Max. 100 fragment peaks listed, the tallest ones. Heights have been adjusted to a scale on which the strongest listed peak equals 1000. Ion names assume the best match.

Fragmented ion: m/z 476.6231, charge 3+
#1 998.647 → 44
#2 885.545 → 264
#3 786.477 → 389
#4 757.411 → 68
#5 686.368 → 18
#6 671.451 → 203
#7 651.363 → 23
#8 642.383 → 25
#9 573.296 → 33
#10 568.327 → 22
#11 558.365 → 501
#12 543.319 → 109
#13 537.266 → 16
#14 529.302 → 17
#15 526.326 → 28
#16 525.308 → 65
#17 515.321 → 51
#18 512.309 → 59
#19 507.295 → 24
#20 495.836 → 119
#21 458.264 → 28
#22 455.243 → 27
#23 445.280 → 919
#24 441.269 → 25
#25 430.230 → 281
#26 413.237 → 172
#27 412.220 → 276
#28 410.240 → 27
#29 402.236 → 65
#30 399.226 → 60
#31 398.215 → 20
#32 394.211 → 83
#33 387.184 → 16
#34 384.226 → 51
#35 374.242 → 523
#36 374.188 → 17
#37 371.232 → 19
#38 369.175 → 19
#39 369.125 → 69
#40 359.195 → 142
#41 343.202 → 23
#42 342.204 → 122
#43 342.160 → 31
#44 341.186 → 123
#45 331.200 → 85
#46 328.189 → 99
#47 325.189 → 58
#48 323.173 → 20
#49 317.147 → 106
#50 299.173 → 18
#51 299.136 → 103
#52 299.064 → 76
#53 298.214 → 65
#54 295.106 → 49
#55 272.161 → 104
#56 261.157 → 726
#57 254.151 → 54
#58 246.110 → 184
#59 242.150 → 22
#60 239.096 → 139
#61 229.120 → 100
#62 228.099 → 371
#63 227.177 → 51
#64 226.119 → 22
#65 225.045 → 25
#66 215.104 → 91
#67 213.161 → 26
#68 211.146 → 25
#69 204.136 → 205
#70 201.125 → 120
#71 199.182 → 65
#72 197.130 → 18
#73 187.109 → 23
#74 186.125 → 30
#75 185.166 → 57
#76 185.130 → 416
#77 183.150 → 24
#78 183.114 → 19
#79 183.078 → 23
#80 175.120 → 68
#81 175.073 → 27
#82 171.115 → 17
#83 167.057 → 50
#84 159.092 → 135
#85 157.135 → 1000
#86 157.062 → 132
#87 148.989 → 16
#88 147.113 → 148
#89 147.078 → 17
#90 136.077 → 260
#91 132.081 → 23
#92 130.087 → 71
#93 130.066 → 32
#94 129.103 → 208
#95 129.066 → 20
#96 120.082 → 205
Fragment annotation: y1 at 147.113 | y2 at 204.136 | y3 at 261.157 | y4 at 374.242 | y5 at 445.280 | y6 at 558.365 | y7 at 671.451 | y8 at 786.477 | y9 at 885.545 | b2 at 185.130 | b3 at 272.161 | b4 at 359.195 | b5 at 430.230 | b6 at 543.319 | b7 at 642.383 | b8 at 757.411 | y1-H2O at 129.103 | y1-NH3 at 130.087 | y2-H2O at 186.125 | y2-NH3 at 187.109 | y11-H2O++ at 526.326 | b3-H2O at 254.151 | b4-H2O at 341.186 | b5-H2O at 412.220 | b6-H2O at 525.308 | a2 at 157.135 | a4 at 331.200 | a5 at 402.236 | a6 at 515.321 | internal SS-CO at 147.078 | internal SS-H2O at 157.062 | internal LG at 171.115 | internal SS at 175.073 | internal IS-H2O at 183.114 | internal IV-CO at 185.166 | internal LI-CO at 199.182 | internal IS at 201.125 | internal IV at 213.161 | internal VD at 215.104 | internal LI at 227.177 | internal SSA-H2O at 228.099 | internal DL at 229.120 | internal ALG at 242.150 | internal SSA at 246.110 | internal LIA at 298.214 | internal ALGG at 299.173 | internal IVD at 328.189 | internal DLI at 342.204 | internal SAIV at 371.232 | internal AIVD at 399.226
Shortlist: {"AISSAIVDLIALGGK": "very high, 99%"}
Modified residues: none
Elemental formula: C64H114N16O20
Calculated mass: 1426.8395 Da
Intensity explained: 78%
Backbone bonds with an ion: 13 of 14
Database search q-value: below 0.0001
Measured neutral mass: 1426.847 Da
Stretches of unproven order: A1-I2

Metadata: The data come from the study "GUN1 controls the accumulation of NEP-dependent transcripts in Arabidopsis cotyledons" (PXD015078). The biological material was derived from Arabidopsis thaliana. Conditions of this sample: strain: Col-0; genotype: wild type; material: seedlings (cotyledons); treatment: lincomycin; time: 6 days after sowing; extract: soluble protein fraction. Proteins were digested with trypsin. Mass spectrometer used: Q Exactive.